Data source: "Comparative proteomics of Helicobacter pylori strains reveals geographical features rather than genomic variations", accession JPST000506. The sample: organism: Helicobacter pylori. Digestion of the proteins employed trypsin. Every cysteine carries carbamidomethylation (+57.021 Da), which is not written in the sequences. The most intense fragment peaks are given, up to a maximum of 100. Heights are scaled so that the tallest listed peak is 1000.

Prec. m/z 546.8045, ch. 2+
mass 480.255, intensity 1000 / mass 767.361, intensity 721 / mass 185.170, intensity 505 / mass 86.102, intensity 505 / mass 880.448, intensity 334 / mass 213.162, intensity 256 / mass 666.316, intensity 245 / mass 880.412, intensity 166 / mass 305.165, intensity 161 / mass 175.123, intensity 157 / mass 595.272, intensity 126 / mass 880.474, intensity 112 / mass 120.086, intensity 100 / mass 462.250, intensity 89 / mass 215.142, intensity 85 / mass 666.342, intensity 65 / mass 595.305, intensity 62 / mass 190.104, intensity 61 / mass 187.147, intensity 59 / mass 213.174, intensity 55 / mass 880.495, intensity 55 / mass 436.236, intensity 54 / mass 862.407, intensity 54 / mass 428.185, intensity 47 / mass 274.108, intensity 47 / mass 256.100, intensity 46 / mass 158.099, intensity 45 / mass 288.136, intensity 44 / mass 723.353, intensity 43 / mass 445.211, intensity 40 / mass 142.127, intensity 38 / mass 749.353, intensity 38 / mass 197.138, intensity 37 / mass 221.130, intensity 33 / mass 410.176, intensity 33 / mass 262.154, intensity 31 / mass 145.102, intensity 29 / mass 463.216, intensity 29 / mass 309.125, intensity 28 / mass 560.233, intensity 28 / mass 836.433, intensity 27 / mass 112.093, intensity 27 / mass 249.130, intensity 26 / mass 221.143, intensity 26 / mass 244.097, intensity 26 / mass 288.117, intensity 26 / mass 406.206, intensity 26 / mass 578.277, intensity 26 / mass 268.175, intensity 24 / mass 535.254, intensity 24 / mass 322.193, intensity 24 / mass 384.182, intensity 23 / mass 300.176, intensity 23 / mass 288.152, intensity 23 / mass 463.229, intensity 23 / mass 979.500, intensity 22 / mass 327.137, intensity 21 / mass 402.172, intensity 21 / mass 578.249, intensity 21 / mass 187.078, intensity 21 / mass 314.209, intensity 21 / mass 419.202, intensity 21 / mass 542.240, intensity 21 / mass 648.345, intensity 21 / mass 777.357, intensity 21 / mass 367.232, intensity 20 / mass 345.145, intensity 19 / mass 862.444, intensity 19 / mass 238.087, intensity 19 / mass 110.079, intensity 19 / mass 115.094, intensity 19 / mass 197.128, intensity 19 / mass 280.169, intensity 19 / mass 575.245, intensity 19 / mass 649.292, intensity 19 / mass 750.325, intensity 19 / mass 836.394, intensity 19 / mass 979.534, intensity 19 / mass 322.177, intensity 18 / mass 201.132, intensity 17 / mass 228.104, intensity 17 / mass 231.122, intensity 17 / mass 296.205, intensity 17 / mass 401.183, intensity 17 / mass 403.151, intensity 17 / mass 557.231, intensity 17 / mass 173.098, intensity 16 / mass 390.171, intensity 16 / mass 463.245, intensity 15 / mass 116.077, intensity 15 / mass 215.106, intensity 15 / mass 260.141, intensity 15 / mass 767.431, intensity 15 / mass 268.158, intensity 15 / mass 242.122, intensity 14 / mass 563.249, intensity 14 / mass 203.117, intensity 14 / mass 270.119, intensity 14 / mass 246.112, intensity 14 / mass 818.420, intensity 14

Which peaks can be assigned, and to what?
175.123	y1
185.170	a2
187.147	IT-CO internal
197.128	IT-H2O internal
213.162	b2
215.142	IT internal
288.117	TAD internal
305.165	y2-NH3
314.209	VIT internal
322.193	y2
345.145	TADG internal
384.182	y7++
406.206	y3-NH3
462.250	y4-H2O
463.229	y4-NH3
480.255	y4
578.249	y5-NH3
595.272	y5
649.292	y6-NH3
666.316	y6
749.353	y7-H2O
750.325	y7-NH3
767.361	y7
862.444	y8-H2O
880.448	y8
979.534	y9

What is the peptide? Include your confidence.
LVITADGTFR
Posterior probability: 99%